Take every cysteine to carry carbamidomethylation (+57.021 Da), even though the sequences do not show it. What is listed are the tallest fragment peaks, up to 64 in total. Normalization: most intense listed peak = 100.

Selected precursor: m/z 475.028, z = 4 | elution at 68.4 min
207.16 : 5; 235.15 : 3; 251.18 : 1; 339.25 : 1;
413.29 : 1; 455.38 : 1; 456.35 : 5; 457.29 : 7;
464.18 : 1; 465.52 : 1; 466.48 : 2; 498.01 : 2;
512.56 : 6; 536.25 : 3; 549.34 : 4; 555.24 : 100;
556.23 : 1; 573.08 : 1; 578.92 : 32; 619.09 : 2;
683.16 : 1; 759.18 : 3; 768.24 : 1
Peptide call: YAGAAVKIENKEHLILK [high, 99%]
PTMs: none
Intensity explained: 83%
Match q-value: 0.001
Order not fixed by the main ion series: A5-E9, N10-K17
Interpreted peaks: y15+++ (555.24); y16+++ (578.92); y13+++ (512.56); a2 (207.16); y14+++ (536.25); b2 (235.15); y13-H2O++ (759.18); y8++ (498.01)

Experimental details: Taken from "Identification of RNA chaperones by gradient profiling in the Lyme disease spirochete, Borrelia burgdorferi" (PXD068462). This sample is of Borreliella burgdorferi origin. The sample: run type: fraction series; strain: B31-5A4; material: cell lysate; medium: BSK-II medium; extract: glycerol gradient 10-40% fraction; fraction: fraction 5. Peptides were produced with trypsin as the protease. Fragment spectra were generated by CID and measured on LTQ Orbitrap Velos. The fragment scans are low resolution (about ±0.5 m/z).